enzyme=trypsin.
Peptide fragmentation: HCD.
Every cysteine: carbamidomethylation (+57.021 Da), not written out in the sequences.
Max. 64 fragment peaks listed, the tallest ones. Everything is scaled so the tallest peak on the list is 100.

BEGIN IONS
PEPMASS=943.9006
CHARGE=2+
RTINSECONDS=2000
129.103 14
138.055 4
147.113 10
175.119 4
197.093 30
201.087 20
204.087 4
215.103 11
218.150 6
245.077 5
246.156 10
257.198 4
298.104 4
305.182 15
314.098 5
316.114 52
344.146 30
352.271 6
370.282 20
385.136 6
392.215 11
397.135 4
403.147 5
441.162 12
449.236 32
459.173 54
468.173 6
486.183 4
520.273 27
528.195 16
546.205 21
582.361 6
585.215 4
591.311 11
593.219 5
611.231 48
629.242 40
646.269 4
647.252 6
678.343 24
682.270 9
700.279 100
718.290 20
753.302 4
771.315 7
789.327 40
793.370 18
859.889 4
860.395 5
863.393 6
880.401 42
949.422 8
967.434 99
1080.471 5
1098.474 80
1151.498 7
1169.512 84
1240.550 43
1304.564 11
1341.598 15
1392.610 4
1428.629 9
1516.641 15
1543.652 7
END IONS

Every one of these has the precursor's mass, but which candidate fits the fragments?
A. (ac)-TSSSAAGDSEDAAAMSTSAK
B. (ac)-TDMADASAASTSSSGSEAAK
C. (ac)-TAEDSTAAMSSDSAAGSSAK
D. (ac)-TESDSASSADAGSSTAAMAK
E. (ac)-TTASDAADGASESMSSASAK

C fits best. The b and y ion matches total 3 for A, 3 for B, 24 for C, 2 for D and 3 for E.

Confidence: 99%
Fragment matches:
m/z 129.103: y_1-H2O
m/z 147.113: y_1
m/z 197.093: b_2-H2O
m/z 201.087: AE internal
m/z 215.103: b_2
m/z 218.150: y_2
m/z 245.077: ED internal
m/z 298.104: AED-H2O internal
m/z 305.182: y_3
m/z 316.114: AED internal
m/z 344.146: b_3
m/z 392.215: y_4
m/z 403.147: AEDS internal
m/z 441.162: b_4-H2O
m/z 449.236: y_5
m/z 459.173: b_4
m/z 520.273: y_6
m/z 528.195: b_5-H2O
m/z 546.205: b_5
m/z 591.311: y_7
m/z 629.242: b_6-H2O
m/z 647.252: b_6
m/z 678.343: y_8
m/z 700.279: b_7-H2O
m/z 718.290: b_7
m/z 771.315: b_8-H2O
m/z 789.327: b_8
m/z 793.370: y_9
m/z 880.401: y_10
m/z 949.422: y_11-H2O
m/z 967.434: y_11
m/z 1080.471: y_12-H2O
m/z 1098.474: y_12
m/z 1151.498: y_13-H2O
m/z 1169.512: y_13
m/z 1240.550: y_14
m/z 1341.598: y_15
m/z 1428.629: y_16
m/z 1543.652: y_17